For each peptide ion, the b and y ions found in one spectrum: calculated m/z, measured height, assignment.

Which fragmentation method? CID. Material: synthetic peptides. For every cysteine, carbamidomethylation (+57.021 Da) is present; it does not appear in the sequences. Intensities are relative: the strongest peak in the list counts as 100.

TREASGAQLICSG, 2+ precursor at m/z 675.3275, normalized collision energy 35
1248.6001 (1%) "y12";
1187.5837 (3%) "b11";
1092.4990 (3%) "y11";
1027.5531 (100%) "b10";
963.4564 (1%) "y10";
914.4690 (35%) "b9";
892.4193 (8%) "y9";
805.3873 (3%) "y8";
801.3849 (18%) "b8";
748.3658 (1%) "y7";
637.8115 (23%) "b12 2+";
624.8037 (2%) "y12 2+";
602.2892 (5%) "b6";
594.2955 (44%) "b11 2+";
549.2701 (15%) "y5";
545.2678 (7%) "b5";
514.2802 (17%) "b10 2+";
458.2358 (14%) "b4";
457.7382 (5%) "b9 2+";
436.1860 (15%) "y4";
401.1961 (1%) "b8 2+";
387.1987 (4%) "b3";
337.1668 (1%) "b7 2+";
323.1020 (51%) "y3";
258.1561 (3%) "b2"

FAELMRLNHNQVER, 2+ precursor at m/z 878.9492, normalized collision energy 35
1609.8228 (1%) "y13";
1582.7794 (29%) "b13";
1538.7856 (1%) "y12";
1453.7369 (4%) "b12";
1409.7430 (1%) "y11";
1354.6685 (5%) "b11";
1296.6589 (1%) "y10";
1226.6099 (8%) "b10";
1165.6185 (1%) "y9";
1112.5670 (12%) "b9";
1009.5174 (21%) "y8";
975.5081 (14%) "b8";
896.4333 (16%) "y7";
861.4651 (100%) "b7";
805.4150 (11%) "y13 2+";
791.8934 (15%) "b13 2+";
782.3904 (25%) "y6";
769.8964 (3%) "y12 2+";
748.3810 (20%) "b6";
727.3721 (10%) "b12 2+";
705.3751 (54%) "y11 2+";
677.8379 (20%) "b11 2+";
648.8331 (6%) "y10 2+";
645.3315 (13%) "y5";
613.8086 (7%) "b10 2+";
592.2800 (4%) "b5";
583.3129 (7%) "y9 2+";
531.2885 (6%) "y4";
505.2623 (3%) "y8 2+";
488.2577 (2%) "b8 2+";
461.2395 (5%) "b4";
431.2362 (2%) "b7 2+";
403.2299 (5%) "y3";
348.1554 (3%) "b3";
304.1616 (2%) "y2"

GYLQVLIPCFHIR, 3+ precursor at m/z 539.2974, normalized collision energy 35
1055.5819 (1%) "y8";
942.4978 (1%) "y7";
884.5240 (1%) "b8";
829.4138 (6%) "y6";
787.4713 (13%) "b7";
732.3610 (2%) "y5";
721.3867 (8%) "b12 2+";
698.4001 (47%) "y11 2+";
674.3872 (19%) "b6";
641.8581 (76%) "y10 2+";
577.8288 (63%) "y9 2+";
572.3303 (2%) "y4";
561.3031 (30%) "b5";
528.2946 (100%) "y8 2+";
471.7525 (40%) "y7 2+";
462.2347 (25%) "b4";
425.2619 (6%) "y3";
415.2105 (59%) "y6 2+";
366.6841 (3%) "y5 2+";
334.1761 (18%) "b3";
288.2030 (2%) "y2";
221.0921 (10%) "b2";
213.1346 (2%) "y3 2+";
175.1190 (2%) "y1"

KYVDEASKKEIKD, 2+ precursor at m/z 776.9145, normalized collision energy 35
1424.7268 (1%) "y12";
1291.6892 (13%) "b11";
1261.6635 (4%) "y11";
1178.6052 (12%) "b10";
1162.5950 (5%) "y10";
1049.5626 (7%) "b9";
1047.5681 (10%) "y9";
921.4677 (7%) "b8";
918.5255 (7%) "y8";
847.4883 (3%) "y7";
793.3727 (4%) "b7";
760.4564 (11%) "y6";
712.8670 (25%) "y12 2+";
710.3958 (100%) "b12 2+";
706.3406 (4%) "b6";
646.3483 (31%) "b11 2+";
635.3035 (1%) "b5";
632.3614 (3%) "y5";
631.3353 (5%) "y11 2+";
589.8062 (1%) "b10 2+";
581.8011 (1%) "y10 2+";
524.2877 (1%) "y9 2+";
506.2609 (9%) "b4";
504.2664 (1%) "y4";
461.2375 (1%) "b8 2+";
391.2340 (1%) "b3";
375.2238 (3%) "y3";
292.1656 (1%) "b2";
262.1397 (3%) "y2"

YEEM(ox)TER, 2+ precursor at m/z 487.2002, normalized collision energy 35
810.3298 (14%) "y6";
799.2814 (7%) "b6";
681.2872 (100%) "y5";
569.1912 (2%) "b4";
552.2446 (14%) "y4";
422.1558 (12%) "b3";
405.2092 (8%) "y3";
341.1472 (2%) "y5 2+";
304.1616 (6%) "y2";
293.1132 (50%) "b2";
175.1190 (15%) "y1"

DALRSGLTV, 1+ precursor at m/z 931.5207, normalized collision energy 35
816.4938 (100%) "y8";
814.4418 (6%) "b8";
745.4567 (3%) "y7";
713.3940 (3%) "b7";
632.3726 (2%) "y6";
600.3100 (1%) "b6";
543.2885 (1%) "b5";
476.2715 (1%) "y5";
456.2565 (5%) "b4";
389.2395 (1%) "y4";
332.2180 (1%) "y3";
300.1554 (1%) "b3"

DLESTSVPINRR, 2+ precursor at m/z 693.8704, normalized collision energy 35
1212.6219 (3%) "b11";
1158.6226 (1%) "y10";
1056.5208 (1%) "b10";
1029.5800 (1%) "y9";
942.5479 (1%) "y8";
942.4778 (1%) "b9";
841.5002 (2%) "y7";
829.3938 (1%) "b8";
754.4683 (1%) "y6";
732.3410 (1%) "b7";
655.3998 (8%) "y5";
636.3569 (100%) "y11 2+";
633.2726 (1%) "b6";
606.8146 (1%) "b11 2+";
579.8149 (5%) "y10 2+";
558.3470 (1%) "y4";
546.2406 (1%) "b5";
515.2936 (29%) "y9 2+";
471.7776 (1%) "y8 2+";
445.2630 (2%) "y3";
445.1929 (2%) "b4";
421.2538 (2%) "y7 2+";
377.7378 (1%) "y6 2+";
358.1609 (2%) "b3";
331.2201 (1%) "y2";
229.1183 (1%) "b2"

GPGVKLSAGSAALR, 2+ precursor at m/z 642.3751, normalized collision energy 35
1129.6688 (5%) "y12";
1109.6313 (6%) "b13";
1072.6473 (6%) "y11";
996.5472 (4%) "b12";
973.5789 (54%) "y10";
925.5101 (3%) "b11";
854.4730 (2%) "b10";
845.4839 (100%) "y9";
767.4410 (4%) "b9";
732.3999 (88%) "y8";
710.4196 (13%) "b8";
645.3679 (2%) "y7";
613.8644 (17%) "y13 2+";
574.3307 (27%) "y6";
565.3380 (7%) "y12 2+";
555.3193 (2%) "b13 2+";
552.3504 (23%) "b6";
536.8273 (16%) "y11 2+";
517.3093 (7%) "y5";
498.7773 (2%) "b12 2+";
487.2931 (22%) "y10 2+";
463.2587 (1%) "b11 2+";
439.2664 (8%) "b5";
430.2773 (3%) "y4";
427.7402 (1%) "b10 2+";
423.2456 (1%) "y9 2+";
384.2242 (1%) "b9 2+";
359.2401 (2%) "y3";
323.1876 (1%) "y7 2+";
320.1949 (1%) "b7 2+";
311.1714 (18%) "b4";
288.2030 (2%) "y2";
212.1030 (7%) "b3"

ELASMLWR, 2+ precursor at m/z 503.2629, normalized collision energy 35
876.4760 (1%) "y7";
831.4069 (4%) "b7";
763.3920 (34%) "y6";
692.3549 (45%) "y5";
645.3276 (6%) "b6";
605.3228 (49%) "y4";
532.2435 (3%) "b5";
474.2823 (95%) "y3";
401.2031 (8%) "b4";
382.1996 (14%) "y6 2+";
361.1983 (100%) "y2";
346.6811 (3%) "y5 2+";
314.1711 (6%) "b3";
303.1650 (2%) "y4 2+";
243.1339 (11%) "b2";
175.1190 (21%) "y1"

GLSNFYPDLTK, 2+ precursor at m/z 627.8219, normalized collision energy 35
1108.5310 (4%) "b10";
1084.5310 (16%) "y9";
1007.4833 (6%) "b9";
997.4989 (13%) "y8";
894.3992 (1%) "b8";
883.4560 (31%) "y7";
779.3723 (2%) "b7";
736.3876 (100%) "y6";
682.3195 (19%) "b6";
599.3112 (2%) "y10 2+";
573.3243 (87%) "y5";
542.7691 (46%) "y9 2+";
519.2562 (32%) "b5";
499.2531 (3%) "y8 2+";
476.2715 (4%) "y4";
442.2316 (1%) "y7 2+";
372.1878 (3%) "b4";
361.2445 (2%) "y3";
287.1658 (1%) "y5 2+";
258.1448 (4%) "b3";
248.1605 (6%) "y2"

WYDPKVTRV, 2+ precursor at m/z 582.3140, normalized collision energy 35
977.5414 (3%) "y8";
890.4407 (1%) "b7";
814.4781 (26%) "y7";
789.3930 (2%) "b6";
699.4512 (100%) "y6";
690.3246 (1%) "b5";
602.3984 (3%) "y5";
562.2296 (1%) "b4";
523.7745 (17%) "b8 2+";
489.2744 (10%) "y8 2+";
474.3035 (12%) "y4";
465.1768 (40%) "b3";
407.7427 (15%) "y7 2+";
395.2001 (1%) "b6 2+";
375.2350 (7%) "y3";
350.2292 (54%) "y6 2+";
350.1499 (54%) "b2";
301.7029 (2%) "y5 2+";
274.1874 (1%) "y2"

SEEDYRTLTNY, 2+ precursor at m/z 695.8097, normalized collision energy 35
1303.5801 (1%) "y10";
1209.5382 (10%) "b10";
1174.5375 (27%) "y9";
1095.4952 (72%) "b9";
1045.4949 (19%) "y8";
994.4476 (100%) "b8";
930.4680 (21%) "y7";
881.3635 (14%) "b7";
780.3159 (36%) "b6";
767.4046 (27%) "y6";
652.2937 (1%) "y10 2+";
624.2148 (10%) "b5";
611.3035 (18%) "y5";
605.2728 (57%) "b10 2+";
587.7724 (54%) "y9 2+";
548.2513 (7%) "b9 2+";
510.2558 (7%) "y4";
497.7274 (7%) "b8 2+";
465.7376 (1%) "y7 2+";
461.1514 (10%) "b4";
441.1854 (1%) "b7 2+";
397.1718 (37%) "y3";
384.2060 (1%) "y6 2+";
346.1245 (7%) "b3";
296.1241 (29%) "y2";
217.0819 (11%) "b2"